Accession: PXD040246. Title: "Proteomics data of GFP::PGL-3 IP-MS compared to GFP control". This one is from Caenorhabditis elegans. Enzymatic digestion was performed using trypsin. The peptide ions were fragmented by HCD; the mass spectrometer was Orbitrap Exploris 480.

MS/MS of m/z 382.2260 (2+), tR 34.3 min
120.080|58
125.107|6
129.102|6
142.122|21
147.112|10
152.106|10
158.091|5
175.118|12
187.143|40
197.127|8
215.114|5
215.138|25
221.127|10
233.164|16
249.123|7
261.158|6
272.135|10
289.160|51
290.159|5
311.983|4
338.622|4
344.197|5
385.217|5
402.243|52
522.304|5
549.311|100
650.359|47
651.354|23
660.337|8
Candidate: LTFLGGR [99%]
PTMs: none
Error: -1.8 ppm
Cleavages seen: 5 of 6
Source protein: Peptidyl-prolyl cis-trans isomerase 8 (cyn-8, P52016)
Organism: Caenorhabditis elegans
Stretches of unproven order: none
Marked peaks:
m/z 120.080: imm F
m/z 158.091: y1-NH3+
m/z 175.118: y1+
m/z 187.143: a2+
m/z 197.127: b2-H2O+
m/z 215.114: y2-NH3+
m/z 215.138: b2+
m/z 221.127: int(TF-CO)
m/z 233.164: int(FL-CO)
m/z 249.123: int(TF)
m/z 261.158: int(FL)
m/z 272.135: y3-NH3+
m/z 289.160: y3+
m/z 344.197: b3-H2O+
m/z 385.217: y4-NH3+
m/z 402.243: y4+
m/z 549.311: y5+
m/z 650.359: y6+